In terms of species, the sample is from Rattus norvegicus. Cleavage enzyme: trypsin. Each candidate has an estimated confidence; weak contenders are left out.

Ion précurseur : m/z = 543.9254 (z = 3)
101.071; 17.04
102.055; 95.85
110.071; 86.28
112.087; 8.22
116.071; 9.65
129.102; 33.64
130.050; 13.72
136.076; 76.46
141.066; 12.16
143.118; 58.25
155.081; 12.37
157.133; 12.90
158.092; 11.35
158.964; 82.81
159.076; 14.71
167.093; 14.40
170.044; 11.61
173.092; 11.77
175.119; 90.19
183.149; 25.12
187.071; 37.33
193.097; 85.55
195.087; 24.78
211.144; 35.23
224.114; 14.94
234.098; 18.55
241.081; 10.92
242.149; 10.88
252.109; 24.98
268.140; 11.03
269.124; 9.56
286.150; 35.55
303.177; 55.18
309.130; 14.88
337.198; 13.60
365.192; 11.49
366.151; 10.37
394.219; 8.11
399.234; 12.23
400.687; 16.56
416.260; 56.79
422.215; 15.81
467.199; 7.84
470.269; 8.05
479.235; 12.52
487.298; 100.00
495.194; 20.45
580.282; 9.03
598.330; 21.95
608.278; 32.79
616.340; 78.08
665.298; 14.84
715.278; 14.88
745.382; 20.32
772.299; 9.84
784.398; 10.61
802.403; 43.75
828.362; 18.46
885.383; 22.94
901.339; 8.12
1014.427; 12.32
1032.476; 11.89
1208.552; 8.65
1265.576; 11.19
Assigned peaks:
mz,ion
175.119,y1
303.177,y2
416.260,y3
487.298,y4
616.340,y5
745.382,y6
802.403,y7
1208.552,y11
422.215,b4
479.235,b5
665.298,b7
828.362,b8
885.383,b9
1014.427,b10
158.092,y1-NH3
286.150,y2-NH3
399.234,y3-NH3
470.269,y4-NH3
598.330,y5-H2O
784.398,y7-H2O
143.118,a1
394.219,a4
159.076,internal GE-CO
167.093,internal GH-CO
187.071,internal GE
195.087,internal GH
242.149,internal LQ
252.109,internal GGH
309.130,internal GGHG
101.071,imm. Q
102.055,imm. E
110.071,imm. H
112.087,imm. R-NH3
136.076,imm. Y
Ranking: {"(cam)-IGGHGGEYGEEALQR": "35%", "IGGHGGE(cam)YGEEALQR": "30%", "IGGH(cam)GGEYGEEALQR": "10%", "other": "25%"}
Precursor neutral mass: 1628.754 Da